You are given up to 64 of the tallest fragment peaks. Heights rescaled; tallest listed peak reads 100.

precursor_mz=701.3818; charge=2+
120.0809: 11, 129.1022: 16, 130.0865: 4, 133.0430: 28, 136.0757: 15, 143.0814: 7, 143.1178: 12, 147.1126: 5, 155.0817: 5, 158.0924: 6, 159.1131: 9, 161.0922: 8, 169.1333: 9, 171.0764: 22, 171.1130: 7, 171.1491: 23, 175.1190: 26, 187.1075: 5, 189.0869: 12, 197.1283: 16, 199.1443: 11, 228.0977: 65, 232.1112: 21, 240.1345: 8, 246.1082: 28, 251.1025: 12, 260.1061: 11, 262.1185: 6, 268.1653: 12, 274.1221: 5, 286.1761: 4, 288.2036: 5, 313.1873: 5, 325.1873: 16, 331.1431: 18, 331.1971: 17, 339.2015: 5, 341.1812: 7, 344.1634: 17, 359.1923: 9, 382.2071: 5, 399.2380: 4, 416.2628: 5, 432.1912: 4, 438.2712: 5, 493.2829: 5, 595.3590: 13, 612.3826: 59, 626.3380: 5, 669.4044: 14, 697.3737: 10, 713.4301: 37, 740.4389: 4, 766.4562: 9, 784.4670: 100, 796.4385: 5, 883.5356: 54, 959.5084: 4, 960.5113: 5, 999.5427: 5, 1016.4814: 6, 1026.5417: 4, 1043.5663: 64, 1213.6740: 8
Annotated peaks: 175.1190 y1 +R | 288.2036 y2 +L | 416.2628 y3 +Q | 612.3826 y5 +PV | 713.4301 y6 +T | 784.4670 y7 +A | 883.5356 y8 +V | 1043.5663 y9 +C[Carbamidomethyl] | 1213.6740 y11 +GL | 189.0869 b2 +ST | 246.1082 b3 +G | 359.1923 b4 +L | 158.0924 y1-NH3 | 399.2380 y3-NH3 | 595.3590 y5-NH3 | 766.4562 y7-H2O | 1026.5417 y9-NH3 | 171.0764 b2-H2O | 228.0977 b3-H2O | 341.1812 b4-H2O | 161.0922 a2 | 331.1971 a4 | 143.1178 internal GL-CO | 169.1333 internal PV-CO | 171.1130 internal GL | 197.1283 internal PV | 232.1112 internal C[Carbamidomethyl]V-CO | 260.1061 internal C[Carbamidomethyl]V | 274.1221 internal LC[Carbamidomethyl] | 325.1873 internal PVQ | 331.1431 internal GLC[Carbamidomethyl] | 432.1912 internal TGLC[Carbamidomethyl] | 438.2712 internal PVQL | 133.0430 C(cam) immonium
Match: STGLC[Carbamidomethyl]VATPVQLR
Probability: 99%
Lower-ranked matches: none close
Chemical formula: C59H104N18O19S
Mass error: +3.2 ppm
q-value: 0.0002
Residues whose order the peaks leave open: S1-T2, P9-V10

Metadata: Cleavage enzyme: trypsin. Acquired on Q Exactive.